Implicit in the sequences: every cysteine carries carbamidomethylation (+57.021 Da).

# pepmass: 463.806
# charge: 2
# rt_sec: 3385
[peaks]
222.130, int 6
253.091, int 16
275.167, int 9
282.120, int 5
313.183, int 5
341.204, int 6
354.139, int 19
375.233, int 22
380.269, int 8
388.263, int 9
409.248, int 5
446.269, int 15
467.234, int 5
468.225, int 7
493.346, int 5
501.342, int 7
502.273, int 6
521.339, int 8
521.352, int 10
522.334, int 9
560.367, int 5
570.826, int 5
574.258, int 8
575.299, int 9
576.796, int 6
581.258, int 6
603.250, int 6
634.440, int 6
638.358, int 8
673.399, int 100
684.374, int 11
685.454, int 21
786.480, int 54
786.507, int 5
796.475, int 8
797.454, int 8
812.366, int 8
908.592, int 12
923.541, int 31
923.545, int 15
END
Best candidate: QLALLIQK
ID confidence: good, 90%
Theoretical neutral mass: 925.5961 Da; Bond coverage: 4 of 7; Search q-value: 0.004; Observed mass: 925.597 Da; Order not fixed by the main ion series: Q1-L2, Q7-K8
Annotated peaks: 275.167 = y2, 313.183 = b3, 409.248 = b4-17, 501.342 = y4, 521.339 = b5-18, 522.334 = b5-17, 634.440 = b6-18, 685.454 = y6
Likely co-fragmented peptide: TFTDHINIASIR (3+), giving 375.233 = y3, 446.269 = y4, 673.399 = y6, 786.480 = y7, 923.541 = y8

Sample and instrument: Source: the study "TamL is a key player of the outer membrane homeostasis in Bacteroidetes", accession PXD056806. Material from Flavobacterium johnsoniae was analysed. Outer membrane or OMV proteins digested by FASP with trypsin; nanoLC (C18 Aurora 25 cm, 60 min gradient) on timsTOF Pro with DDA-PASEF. Experimental condition: medium: CYE medium. Enzymatic digestion was performed using trypsin. Data were collected on timsTOF Pro.